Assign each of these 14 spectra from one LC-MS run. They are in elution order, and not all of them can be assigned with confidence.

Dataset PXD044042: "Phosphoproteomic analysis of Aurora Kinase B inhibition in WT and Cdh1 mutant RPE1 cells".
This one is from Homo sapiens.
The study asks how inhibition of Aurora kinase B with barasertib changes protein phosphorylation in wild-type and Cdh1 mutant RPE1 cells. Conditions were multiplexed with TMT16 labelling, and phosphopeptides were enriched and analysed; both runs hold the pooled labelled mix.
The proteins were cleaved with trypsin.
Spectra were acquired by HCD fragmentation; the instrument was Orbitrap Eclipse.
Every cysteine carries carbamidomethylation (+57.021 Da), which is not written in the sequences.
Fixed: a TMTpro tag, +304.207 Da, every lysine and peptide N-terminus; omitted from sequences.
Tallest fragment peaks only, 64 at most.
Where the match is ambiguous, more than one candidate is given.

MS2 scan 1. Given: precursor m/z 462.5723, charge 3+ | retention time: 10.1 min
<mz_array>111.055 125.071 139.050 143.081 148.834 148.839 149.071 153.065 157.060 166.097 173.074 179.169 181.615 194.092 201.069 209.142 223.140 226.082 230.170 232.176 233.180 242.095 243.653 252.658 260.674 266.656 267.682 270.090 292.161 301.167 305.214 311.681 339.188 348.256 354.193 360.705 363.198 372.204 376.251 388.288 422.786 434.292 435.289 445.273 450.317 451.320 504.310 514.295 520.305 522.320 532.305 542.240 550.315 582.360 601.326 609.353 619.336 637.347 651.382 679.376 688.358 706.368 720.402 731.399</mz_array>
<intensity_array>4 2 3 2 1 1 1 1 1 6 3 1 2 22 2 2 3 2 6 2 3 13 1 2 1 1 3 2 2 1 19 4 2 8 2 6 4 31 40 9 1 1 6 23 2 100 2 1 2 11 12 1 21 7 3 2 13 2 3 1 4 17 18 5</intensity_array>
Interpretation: ASSSS[Phospho]MK
Chance of being right: 65%
Other possibilities: AS[Phospho]SSSMK (20%); ASSS[Phospho]SMK (5%)
Too few site-determining ions to place the modification firmly.
Protein match: Sorting nexin-9 (SNX9, Q9Y5X1)
Peak labels (top candidate): tag ion at 305.214 | a1 at 348.256 | b1 at 376.251 | y1-NH3 at 434.292 | a2 at 435.289 | b2-H2O at 445.273 | y1 at 451.320 | a3 at 522.320 | b3-H2O at 532.305 | b3 at 550.315 | y2 at 582.360 | a4 at 609.353 | b4-H2O at 619.336 | b4 at 637.347 | y3-H3PO4 at 651.382 | b5-H3PO4 at 706.368

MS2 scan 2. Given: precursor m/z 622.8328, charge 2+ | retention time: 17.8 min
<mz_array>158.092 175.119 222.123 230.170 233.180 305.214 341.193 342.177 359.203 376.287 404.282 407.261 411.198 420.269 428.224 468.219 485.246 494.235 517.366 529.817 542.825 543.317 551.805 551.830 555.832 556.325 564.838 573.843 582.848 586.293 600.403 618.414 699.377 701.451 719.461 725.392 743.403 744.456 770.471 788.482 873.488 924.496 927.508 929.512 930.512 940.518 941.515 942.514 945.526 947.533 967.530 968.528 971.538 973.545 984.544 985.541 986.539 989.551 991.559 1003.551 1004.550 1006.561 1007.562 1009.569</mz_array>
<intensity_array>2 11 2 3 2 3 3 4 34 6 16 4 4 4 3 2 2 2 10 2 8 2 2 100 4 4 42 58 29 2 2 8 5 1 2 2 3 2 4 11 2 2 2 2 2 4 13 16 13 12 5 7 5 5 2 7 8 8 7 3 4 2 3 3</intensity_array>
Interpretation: VLTTS[Phospho]PSR
Chance of being right: 99%
Modifications: phosphorylation on S5 | Molecular formula: C44[13C]7H91N12[15N]2O19P | Precursor error: +1.0 ppm | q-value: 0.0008 | Protein match: Pleckstrin homology-like domain family B member 1 (PHLDB1, Q86UU1)
Peak labels: y1-NH3 at 158.092 | y1 at 175.119 | tag ion at 305.214 | y3-H2O at 341.193 | y3-NH3 at 342.177 | y3 at 359.203 | a1 at 376.287 | b1 at 404.282 | y4-H3PO4 at 428.224 | b2 at 517.366 | prec-H3PO4^2+ at 573.843 | b3-H2O at 600.403 | b3 at 618.414 | b4-H2O at 701.451 | b4 at 719.461 | y7-H3PO4 at 743.403 | b5-H3PO4 at 788.482

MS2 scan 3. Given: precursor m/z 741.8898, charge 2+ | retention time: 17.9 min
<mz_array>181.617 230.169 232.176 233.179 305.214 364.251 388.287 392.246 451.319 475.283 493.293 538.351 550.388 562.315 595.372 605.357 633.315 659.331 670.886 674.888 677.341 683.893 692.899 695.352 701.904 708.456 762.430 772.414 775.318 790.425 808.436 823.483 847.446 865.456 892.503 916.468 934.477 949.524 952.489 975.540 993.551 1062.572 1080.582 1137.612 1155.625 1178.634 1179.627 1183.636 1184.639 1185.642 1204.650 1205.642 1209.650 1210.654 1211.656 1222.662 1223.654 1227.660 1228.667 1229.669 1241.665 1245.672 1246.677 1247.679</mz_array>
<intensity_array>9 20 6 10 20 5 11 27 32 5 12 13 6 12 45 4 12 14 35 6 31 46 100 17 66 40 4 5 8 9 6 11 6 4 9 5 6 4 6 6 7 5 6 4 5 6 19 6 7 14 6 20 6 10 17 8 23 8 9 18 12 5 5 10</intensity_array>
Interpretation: STS[Phospho]DIGSK
Chance of being right: 98%
Modifications: phosphorylation on S3 | Molecular formula: C47[13C]14H106N11[15N]4O24P | Precursor error: +1.8 ppm | Protein match: UPF0606 protein KIAA1549L (KIAA1549L, Q6ZVL6)
Peak labels: tag ion at 305.214 | a1 at 364.251 | b1 at 392.246 | y1 at 451.319 | b2-H2O at 475.283 | b2 at 493.293 | y2 at 538.351 | b3-H3PO4 at 562.315 | y3 at 595.372 | b4-H3PO4 at 677.341 | prec-H3PO4^2+ at 692.899 | y4 at 708.456 | b4 at 775.318 | b5-H3PO4 at 790.425 | y5 at 823.483 | b6-H3PO4 at 847.446 | y6-H3PO4 at 892.503 | b7-H3PO4 at 934.477 | y7-H3PO4 at 993.551

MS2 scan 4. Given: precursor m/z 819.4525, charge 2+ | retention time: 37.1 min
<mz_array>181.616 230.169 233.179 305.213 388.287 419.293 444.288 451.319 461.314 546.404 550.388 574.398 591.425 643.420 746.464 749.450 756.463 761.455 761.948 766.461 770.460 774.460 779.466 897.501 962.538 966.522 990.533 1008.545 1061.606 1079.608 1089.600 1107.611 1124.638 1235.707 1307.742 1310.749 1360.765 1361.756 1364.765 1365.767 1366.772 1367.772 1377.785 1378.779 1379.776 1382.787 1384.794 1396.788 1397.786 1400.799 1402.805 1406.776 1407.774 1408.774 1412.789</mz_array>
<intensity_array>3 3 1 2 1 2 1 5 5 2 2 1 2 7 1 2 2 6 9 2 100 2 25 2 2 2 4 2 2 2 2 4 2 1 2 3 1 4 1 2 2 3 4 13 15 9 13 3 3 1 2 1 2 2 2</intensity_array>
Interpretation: RLS[Phospho]MSEVK
Chance of being right: 99%
Modifications: phosphorylation on S3 | Molecular formula: C55[13C]14H123N14[15N]4O22PS | Precursor error: +2.2 ppm | Protein match: Disks large homolog 5 (DLG5, Q8TDM6)
Peak labels: tag ion at 305.213 | y1 at 451.319 | b1 at 461.314 | a2 at 546.404 | y2 at 550.388 | b2 at 574.398 | b3-H3PO4 at 643.420 | y4 at 766.461 | prec-H3PO4^2+ at 770.460 | b4-H3PO4 at 774.460 | y5 at 897.501 | y6-H3PO4 at 966.522 | b6-H3PO4 at 990.533 | y7-H3PO4 at 1079.608 | b7-H3PO4 at 1089.600

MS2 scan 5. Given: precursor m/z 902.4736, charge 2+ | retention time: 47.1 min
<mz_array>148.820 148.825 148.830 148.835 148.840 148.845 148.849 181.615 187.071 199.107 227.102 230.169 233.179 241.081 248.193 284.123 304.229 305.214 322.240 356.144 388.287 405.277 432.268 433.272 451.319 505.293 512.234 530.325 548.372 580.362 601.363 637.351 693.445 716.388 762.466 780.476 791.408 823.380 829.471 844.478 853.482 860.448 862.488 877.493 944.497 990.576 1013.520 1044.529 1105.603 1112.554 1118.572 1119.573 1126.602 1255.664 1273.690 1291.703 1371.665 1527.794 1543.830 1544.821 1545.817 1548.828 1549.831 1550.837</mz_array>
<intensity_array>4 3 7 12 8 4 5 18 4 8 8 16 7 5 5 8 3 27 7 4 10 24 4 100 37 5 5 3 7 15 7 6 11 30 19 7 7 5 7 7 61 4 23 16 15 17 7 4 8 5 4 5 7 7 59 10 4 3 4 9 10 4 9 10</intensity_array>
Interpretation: QPADLDS[Phospho]LEK
Chance of being right: 99%
Modifications: phosphorylation on S7 | Molecular formula: C63[13C]14H129N14[15N]4O28P | Precursor error: +0.8 ppm | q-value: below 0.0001 | Protein match: Microtubule-actin cross-linking factor 1, isoforms 6/7 (MACF1, O94854)
Peak labels: internal AD at 187.071 | internal PAD at 284.123 | tag ion at 305.214 | a1 at 405.277 | b1 at 433.272 | y1 at 451.319 | internal PADLD at 512.234 | b2 at 530.325 | y2 at 580.362 | b3 at 601.363 | y9-H3PO4^2+ at 637.351 | y3 at 693.445 | b4 at 716.388 | y4-H3PO4 at 762.466 | b5 at 829.471 | prec-H3PO4^2+ at 853.482 | y4 at 860.448 | y5-H3PO4 at 877.493 | b6 at 944.497 | y6-H3PO4 at 990.576 | b7-H3PO4 at 1013.520 | y7-H3PO4 at 1105.603 | b8-H3PO4 at 1126.602 | y9-H3PO4 at 1273.690 | y9 at 1371.665

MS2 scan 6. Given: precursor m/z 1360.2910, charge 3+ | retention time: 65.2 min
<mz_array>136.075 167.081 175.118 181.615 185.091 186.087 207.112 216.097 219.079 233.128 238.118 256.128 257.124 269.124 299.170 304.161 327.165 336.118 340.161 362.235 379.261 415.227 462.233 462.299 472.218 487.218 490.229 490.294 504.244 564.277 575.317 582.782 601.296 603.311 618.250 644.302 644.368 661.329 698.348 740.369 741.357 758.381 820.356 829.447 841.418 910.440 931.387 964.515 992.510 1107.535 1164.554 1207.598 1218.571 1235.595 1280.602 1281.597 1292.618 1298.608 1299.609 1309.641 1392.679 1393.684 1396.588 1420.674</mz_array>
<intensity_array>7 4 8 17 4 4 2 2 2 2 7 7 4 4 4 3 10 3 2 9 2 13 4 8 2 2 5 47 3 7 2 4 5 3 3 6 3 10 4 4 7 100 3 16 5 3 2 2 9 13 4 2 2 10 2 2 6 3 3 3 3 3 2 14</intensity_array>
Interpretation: GQPGNAYDGAGQPSAAYLSMSQGAVANANST[Phospho]PPPYER
Chance of being right: 85%
Other possibilities: GQPGNAYDGAGQPSAAYLSMSQGAVANANS[Phospho]TPPPYER (5%)
Too few site-determining ions to place the modification firmly.
Modifications: phosphorylation on T31 | Molecular formula: C165[13C]7H262N47[15N]2O62PS | Precursor error: +0.6 ppm | Protein match: RNA-binding protein 14 (RBM14, Q96PK6)
Peak labels (top candidate): imm. Y at 136.075 | internal PS-H2O at 167.081 | y1 at 175.118 | internal PS at 185.091 | internal NA at 186.087 | internal SQ at 216.097 | internal SM at 219.079 | internal PSA-H2O at 238.118 | internal PSA at 256.128 | internal AGQ at 257.124 | internal PGN at 269.124 | internal GAVA at 299.170 | y2 at 304.161 | internal PSAA at 327.165 | internal YDG at 336.118 | internal PGNA at 340.161 | b1 at 362.235 | a2 at 462.299 | internal PPYE at 487.218 | internal PSAAY at 490.229 | b2 at 490.294 | y4 at 564.277 | internal PSAAYL at 603.311 | internal PGNAYD at 618.250 | y5-NH3 at 644.302 | b4 at 644.368 | y5 at 661.329 | y6-H2O at 740.369 | y6-NH3 at 741.357 | y6 at 758.381 | b6 at 829.447 | y7-H3PO4 at 841.418 | a7 at 964.515 | b7 at 992.510 | b8 at 1107.535 | b9 at 1164.554 | a10 at 1207.598 | b10-NH3 at 1218.571 | b10 at 1235.595 | b11 at 1292.618 | y12-H3PO4 at 1298.608 | y12-H3PO4 iso1 at 1299.609 | a12 at 1392.679 | a12 iso1 at 1393.684 | y12 at 1396.588 | b12 at 1420.674

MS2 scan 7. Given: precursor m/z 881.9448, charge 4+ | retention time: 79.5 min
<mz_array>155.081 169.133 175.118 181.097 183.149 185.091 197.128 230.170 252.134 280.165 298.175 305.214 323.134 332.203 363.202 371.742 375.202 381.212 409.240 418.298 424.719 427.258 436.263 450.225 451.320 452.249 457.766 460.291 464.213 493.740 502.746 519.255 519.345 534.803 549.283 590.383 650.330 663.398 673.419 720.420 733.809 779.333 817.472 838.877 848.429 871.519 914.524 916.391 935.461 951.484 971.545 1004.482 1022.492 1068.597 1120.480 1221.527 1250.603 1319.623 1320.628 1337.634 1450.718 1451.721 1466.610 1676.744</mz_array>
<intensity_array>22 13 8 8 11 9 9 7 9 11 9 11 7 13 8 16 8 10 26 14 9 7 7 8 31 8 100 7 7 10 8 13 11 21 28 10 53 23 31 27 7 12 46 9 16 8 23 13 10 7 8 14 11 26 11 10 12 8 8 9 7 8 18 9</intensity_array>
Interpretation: EDTPTSSLDSLSS[Phospho]PSPVTTAVPGPPGPDK
Chance of being right: 40%
Other possibilities: EDTPTSSLDSLSSPS[Phospho]PVTTAVPGPPGPDK (40%); EDTPTSSLDSLS[Phospho]SPSPVTTAVPGPPGPDK (10%)
Too few site-determining ions to place the modification firmly.
Protein match: Rho GTPase-activating protein 10 (ARHGAP10, A1A4S6)
Peak labels (top candidate): internal PG at 155.081 | internal PV-CO at 169.133 | internal PS at 185.091 | internal PV at 197.128 | internal PGP at 252.134 | internal PVT-H2O at 280.165 | internal PVT at 298.175 | tag ion at 305.214 | y3^2+ at 332.203 | internal PSPV at 381.212 | y5^2+ at 409.240 | y1 at 451.320 | y6^2+ at 457.766 | internal PPGPD at 464.213 | y8^2+ at 534.803 | b2 at 549.283 | b3 at 650.330 | y3 at 663.398 | y4 at 720.420 | y5 at 817.472 | b5 at 848.429 | y6 at 914.524 | b6 at 935.461 | y7 at 971.545 | b7-H2O at 1004.482 | b7 at 1022.492 | y8 at 1068.597 | b9 at 1250.603 | b10-H2O at 1319.623 | b10-H2O iso1 at 1320.628 | b10 at 1337.634 | b11 at 1450.718 | b11 iso1 at 1451.721

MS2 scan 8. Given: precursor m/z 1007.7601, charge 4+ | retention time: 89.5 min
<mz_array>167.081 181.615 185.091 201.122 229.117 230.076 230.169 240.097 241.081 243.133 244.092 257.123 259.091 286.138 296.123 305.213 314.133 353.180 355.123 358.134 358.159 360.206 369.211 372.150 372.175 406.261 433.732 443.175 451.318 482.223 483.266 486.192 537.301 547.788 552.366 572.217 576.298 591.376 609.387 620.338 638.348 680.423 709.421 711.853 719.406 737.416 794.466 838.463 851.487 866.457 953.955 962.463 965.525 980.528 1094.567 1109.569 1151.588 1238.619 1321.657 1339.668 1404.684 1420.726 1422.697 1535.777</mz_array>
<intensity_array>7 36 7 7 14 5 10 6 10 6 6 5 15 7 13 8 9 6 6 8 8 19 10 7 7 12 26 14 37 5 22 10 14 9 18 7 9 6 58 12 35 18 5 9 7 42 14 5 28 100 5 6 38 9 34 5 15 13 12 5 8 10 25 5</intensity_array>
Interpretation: TMTVEVEGSTVNDQQLEEVVLPSEEEGGGAGTK
Chance of being right: 99%
Modifications: only the fixed ones | Molecular formula: C157[13C]14H281N39[15N]4O65S | Precursor error: +0.9 ppm | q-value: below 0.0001 | Protein match: A-kinase anchor protein 12 (AKAP12, Q02952)
Peak labels: internal PS-H2O at 167.081 | internal PS at 185.091 | internal TV at 201.122 | internal VE at 229.117 | internal ND at 230.076 | internal EE-H2O at 241.081 | internal LE at 243.133 | internal DQ at 244.092 | internal QQ at 257.123 | internal EE at 259.091 | internal VEG at 286.138 | internal PSE-H2O at 296.123 | tag ion at 305.213 | internal PSE at 314.133 | internal NDQ at 358.134 | internal EVE at 358.159 | internal DQQ at 372.150 | internal LEE at 372.175 | b1 at 406.261 | internal PSEE at 443.175 | y1 at 451.318 | internal NDQQ at 486.192 | b2 at 537.301 | y2 at 552.366 | internal PSEEE at 572.217 | y3-H2O at 591.376 | y3 at 609.387 | b3-H2O at 620.338 | b3 at 638.348 | y4 at 680.423 | a4 at 709.421 | y12^2+ at 711.853 | b4-H2O at 719.406 | b4 at 737.416 | y6 at 794.466 | a5 at 838.463 | y7 at 851.487 | b5 at 866.457 | b6 at 965.525 | y8 at 980.528 | b7 at 1094.567 | y9 at 1109.569 | b8 at 1151.588 | b9 at 1238.619 | b10-H2O at 1321.657 | b10 at 1339.668 | y12-H2O at 1404.684 | b11-H2O at 1420.726 | y12 at 1422.697 | y13 at 1535.777

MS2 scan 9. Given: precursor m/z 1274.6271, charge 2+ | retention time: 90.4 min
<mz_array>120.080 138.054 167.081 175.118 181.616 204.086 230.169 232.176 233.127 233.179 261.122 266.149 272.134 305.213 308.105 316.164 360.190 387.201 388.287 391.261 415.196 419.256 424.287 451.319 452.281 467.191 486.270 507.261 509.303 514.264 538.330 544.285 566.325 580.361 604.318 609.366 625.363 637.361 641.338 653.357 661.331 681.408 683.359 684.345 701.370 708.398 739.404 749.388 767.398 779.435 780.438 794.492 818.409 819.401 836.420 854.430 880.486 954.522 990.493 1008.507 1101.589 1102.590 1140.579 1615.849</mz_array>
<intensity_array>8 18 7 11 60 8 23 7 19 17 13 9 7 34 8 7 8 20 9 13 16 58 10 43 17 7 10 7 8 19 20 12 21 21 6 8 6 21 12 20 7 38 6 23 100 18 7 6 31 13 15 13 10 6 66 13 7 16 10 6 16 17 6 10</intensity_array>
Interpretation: NFSNSPGPY[Phospho]VFCITEK
Chance of being right: 60%
Other possibilities: NFSNS[Phospho]PGPYVFCITEK (40%)
Too few site-determining ions to place the modification firmly.
Protein match: Zinc finger and BTB domain-containing protein 38 (ZBTB38, Q8NAP3)
Peak labels (top candidate): imm. F at 120.080 | tag ion at 305.213 | a1 at 391.261 | b1 at 419.256 | y1 at 451.319 | a2 at 538.330 | b2 at 566.325 | y2 at 580.361 | a3 at 625.363 | b3 at 653.357 | y3 at 681.408 | a4 at 739.404 | b4-H2O at 749.388 | b4 at 767.398 | y4 at 794.492 | b5-H2O at 836.420 | b5 at 854.430 | y5 at 954.522 | b7-H2O at 990.493 | b7 at 1008.507 | y6 at 1101.589 | y6 iso1 at 1102.590

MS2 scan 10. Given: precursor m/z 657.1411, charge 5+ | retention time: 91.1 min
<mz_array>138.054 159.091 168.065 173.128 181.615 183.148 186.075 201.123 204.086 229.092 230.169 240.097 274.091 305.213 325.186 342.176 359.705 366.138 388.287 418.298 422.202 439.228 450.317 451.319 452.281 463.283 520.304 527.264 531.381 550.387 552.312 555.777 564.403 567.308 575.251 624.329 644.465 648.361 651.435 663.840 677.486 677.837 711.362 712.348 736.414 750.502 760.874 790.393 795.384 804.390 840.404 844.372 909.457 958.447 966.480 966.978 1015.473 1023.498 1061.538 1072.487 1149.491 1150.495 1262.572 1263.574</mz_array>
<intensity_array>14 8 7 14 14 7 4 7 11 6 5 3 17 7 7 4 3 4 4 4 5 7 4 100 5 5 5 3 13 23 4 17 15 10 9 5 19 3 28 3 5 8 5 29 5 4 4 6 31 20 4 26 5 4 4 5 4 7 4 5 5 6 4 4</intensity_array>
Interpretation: FDGSENRPFS[Phospho]PSPLNNISSTVTVK
Chance of being right: 98%
Modifications: phosphorylation on S10 | Molecular formula: C129[13C]14H228N33[15N]4O48P | Precursor error: +2.0 ppm | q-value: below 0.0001 | Protein match: Telomere-associated protein RIF1 (RIF1, Q5UIP0)
Peak labels: internal IS-CO at 173.128 | internal IS at 201.123 | internal NN at 229.092 | tag ion at 305.213 | internal PLN at 325.186 | internal LNN at 342.176 | internal PLNN at 439.228 | y1 at 451.319 | b1 at 452.281 | y2 at 550.387 | internal PLNNI at 552.312 | b7^2+ at 555.777 | b2 at 567.308 | b3 at 624.329 | y3 at 651.435 | b9^2+ at 677.837 | b4 at 711.362 | b10-H3PO4^2+ at 712.348 | y4 at 750.502 | b11-H3PO4^2+ at 760.874 | b12-H3PO4^2+ at 804.390 | b5 at 840.404 | b12-H2O^2+ at 844.372 | b14-H3PO4^2+ at 909.457 | b14^2+ at 958.447 | b15-H3PO4^2+ at 966.480 | b15-H3PO4^2+ iso1 at 966.978 | b15^2+ at 1015.473 | b16-H3PO4^2+ at 1023.498 | b16^2+ at 1072.487

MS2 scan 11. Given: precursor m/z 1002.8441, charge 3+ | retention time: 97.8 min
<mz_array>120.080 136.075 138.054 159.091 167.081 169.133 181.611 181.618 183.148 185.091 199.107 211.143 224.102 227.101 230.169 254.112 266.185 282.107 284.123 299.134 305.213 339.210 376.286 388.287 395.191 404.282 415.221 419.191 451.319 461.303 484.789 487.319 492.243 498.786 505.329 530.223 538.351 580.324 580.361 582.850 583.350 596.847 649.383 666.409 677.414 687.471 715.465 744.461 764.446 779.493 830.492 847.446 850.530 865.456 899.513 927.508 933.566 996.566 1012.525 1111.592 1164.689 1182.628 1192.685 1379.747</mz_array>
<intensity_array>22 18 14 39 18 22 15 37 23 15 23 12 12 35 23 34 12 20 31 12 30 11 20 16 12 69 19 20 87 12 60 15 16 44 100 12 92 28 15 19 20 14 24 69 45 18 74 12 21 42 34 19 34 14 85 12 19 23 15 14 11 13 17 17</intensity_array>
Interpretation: VTPIDS[Phospho]PPVWSPEGYM[Oxidation]ALQSK
Chance of being right: 99%
Modifications: phosphorylation on S6 and oxidation on M16 | Molecular formula: C121[13C]14H211N26[15N]4O42PS | Precursor error: -0.1 ppm | Protein match: Protein PRRC2B (PRRC2B, Q5JSZ5)
Peak labels: imm. Y at 136.075 | imm. W at 159.091 | internal SP-H2O at 167.081 | internal PI-CO at 183.148 | internal SP at 185.091 | internal TP at 199.107 | internal PI at 211.143 | internal PE at 227.101 | internal PEG at 284.123 | tag ion at 305.213 | a1 at 376.286 | b1 at 404.282 | y1 at 451.319 | b2-H2O at 487.319 | b2 at 505.329 | y2 at 538.351 | y3-NH3 at 649.383 | y3 at 666.409 | a4 at 687.471 | b4 at 715.465 | y4 at 779.493 | b5 at 830.492 | y5 at 850.530 | b6-H3PO4 at 899.513 | y6-CH4SO at 933.566 | b7-H3PO4 at 996.566 | b9-H3PO4 at 1192.685 | y10-CH4SO at 1379.747

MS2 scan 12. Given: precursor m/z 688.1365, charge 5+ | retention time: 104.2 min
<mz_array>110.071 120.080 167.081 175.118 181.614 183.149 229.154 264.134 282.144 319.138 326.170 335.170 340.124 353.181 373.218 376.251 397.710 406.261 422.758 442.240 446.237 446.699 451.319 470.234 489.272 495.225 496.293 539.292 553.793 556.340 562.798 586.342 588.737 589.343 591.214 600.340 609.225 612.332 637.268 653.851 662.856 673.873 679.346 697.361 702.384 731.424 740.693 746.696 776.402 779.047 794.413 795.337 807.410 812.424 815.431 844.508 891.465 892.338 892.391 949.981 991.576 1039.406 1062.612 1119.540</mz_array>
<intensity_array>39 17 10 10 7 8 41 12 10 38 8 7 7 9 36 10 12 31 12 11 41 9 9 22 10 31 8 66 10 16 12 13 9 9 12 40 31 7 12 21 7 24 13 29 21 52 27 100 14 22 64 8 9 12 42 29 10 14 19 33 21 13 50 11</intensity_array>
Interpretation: TPLDLFAHFGPEPGDHSDPLPPSAPS[Phospho]PTR
Chance of being right: 98%
Modifications: phosphorylation on S26 | Molecular formula: C146[13C]7H228N37[15N]2O49P | Precursor error: -0.0 ppm | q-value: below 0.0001 | Protein match: Zinc finger protein 687 (ZNF687, Q8N1G0)
Peak labels: imm. H at 110.071 | imm. F at 120.080 | y1 at 175.118 | internal PPS-H2O at 264.134 | internal PPS at 282.144 | y5^2+ at 319.138 | internal PLD at 326.170 | internal DHS at 340.124 | internal PPSA at 353.181 | y3 at 373.218 | y8-H3PO4^2+ at 397.710 | b1 at 406.261 | y4-H3PO4 at 442.240 | y9-H3PO4^2+ at 446.237 | y8^2+ at 446.699 | internal LDLF at 489.272 | y9^2+ at 495.225 | y5-H3PO4 at 539.292 | b8^2+ at 600.340 | internal PGDHSD at 609.225 | y5 at 637.268 | b9^2+ at 673.873 | b16^3+ at 679.346 | y7-H3PO4 at 697.361 | b10^2+ at 702.384 | b4 at 731.424 | b18^3+ at 746.696 | b19^3+ at 779.047 | y8-H3PO4 at 794.413 | y7 at 795.337 | b12^2+ at 815.431 | b5 at 844.508 | y9-H3PO4 at 891.465 | y8 at 892.391 | b15^2+ at 949.981 | b6 at 991.576 | b7 at 1062.612 | b18^2+ at 1119.540

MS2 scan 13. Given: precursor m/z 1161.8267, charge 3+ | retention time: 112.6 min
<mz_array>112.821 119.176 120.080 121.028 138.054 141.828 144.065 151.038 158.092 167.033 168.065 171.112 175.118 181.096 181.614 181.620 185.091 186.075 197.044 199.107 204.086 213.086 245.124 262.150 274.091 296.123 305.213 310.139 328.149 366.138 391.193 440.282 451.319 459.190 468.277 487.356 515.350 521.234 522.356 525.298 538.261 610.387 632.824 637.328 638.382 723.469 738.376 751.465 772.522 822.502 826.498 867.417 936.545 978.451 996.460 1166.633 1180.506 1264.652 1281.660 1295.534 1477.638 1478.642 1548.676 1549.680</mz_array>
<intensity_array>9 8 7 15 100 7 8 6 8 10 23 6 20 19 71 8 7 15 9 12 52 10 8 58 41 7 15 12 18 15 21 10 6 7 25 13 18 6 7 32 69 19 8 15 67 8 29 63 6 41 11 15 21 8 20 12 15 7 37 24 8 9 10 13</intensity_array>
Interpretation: YGLLANTEDPTEMAS[Phospho]LDS[Phospho]DEETVFESR
Chance of being right: 75%
Other possibilities: YGLLANTEDPT[Phospho]EMASLDS[Phospho]DEETVFESR (25%)
Too few site-determining ions to place the modification firmly.
Protein match: Protein FAM174C (FAM174C, Q9BVV8)
Peak labels (top candidate): imm. F at 120.080 | y1-NH3 at 158.092 | internal GL at 171.112 | y1 at 175.118 | internal PT-H2O at 181.096 | internal DP-CO at 185.091 | internal PT at 199.107 | internal DP at 213.086 | y2-NH3 at 245.124 | y2 at 262.150 | tag ion at 305.213 | internal PTE-H2O at 310.139 | internal PTE at 328.149 | y3 at 391.193 | a1 at 440.282 | internal PTEM at 459.190 | b1 at 468.277 | y4-NH3 at 521.234 | b2 at 525.298 | y4 at 538.261 | a3 at 610.387 | y5 at 637.328 | b3 at 638.382 | a4 at 723.469 | y6 at 738.376 | b4 at 751.465 | b5 at 822.502 | y7 at 867.417 | b6 at 936.545 | y8-H2O at 978.451 | y8 at 996.460 | b8 at 1166.633 | y10-H3PO4 at 1180.506 | b9 at 1281.660 | y11-H3PO4 at 1295.534

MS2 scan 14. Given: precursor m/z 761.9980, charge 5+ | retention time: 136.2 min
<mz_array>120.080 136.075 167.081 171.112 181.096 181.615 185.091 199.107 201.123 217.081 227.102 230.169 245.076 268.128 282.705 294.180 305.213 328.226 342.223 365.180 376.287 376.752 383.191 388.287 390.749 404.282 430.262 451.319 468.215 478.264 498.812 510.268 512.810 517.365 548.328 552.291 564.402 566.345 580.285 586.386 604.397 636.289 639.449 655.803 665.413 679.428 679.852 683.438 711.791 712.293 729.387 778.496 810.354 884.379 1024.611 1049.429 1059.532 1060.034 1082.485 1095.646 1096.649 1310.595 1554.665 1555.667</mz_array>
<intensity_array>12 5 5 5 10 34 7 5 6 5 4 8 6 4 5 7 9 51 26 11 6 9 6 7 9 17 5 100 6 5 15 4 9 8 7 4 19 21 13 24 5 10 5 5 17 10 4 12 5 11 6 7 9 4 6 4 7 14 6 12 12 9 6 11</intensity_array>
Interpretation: VIS[Phospho]PPPFAPSPTLPPTFHPEEFLDEDLK
Chance of being right: 90%
Modifications: phosphorylation on S3 | Molecular formula: C164[13C]14H268N33[15N]4O52P | Precursor error: -0.4 ppm | Protein match: Roquin-1 (RC3H1, Q5TC82)
Peak labels: imm. F at 120.080 | y2^2+ at 282.705 | tag ion at 305.213 | a1 at 376.287 | internal PSPT at 383.191 | b1 at 404.282 | y1 at 451.319 | internal PPPFA at 510.268 | b2 at 517.365 | y2 at 564.402 | internal PPTFH at 580.285 | b3-H3PO4 at 586.386 | y3 at 679.428 | b4-H3PO4 at 683.438 | b7-H3PO4 at 1024.611 | y15^2+ at 1059.532 | y15^2+ iso1 at 1060.034 | b8-H3PO4 at 1095.646 | b8-H3PO4 iso1 at 1096.649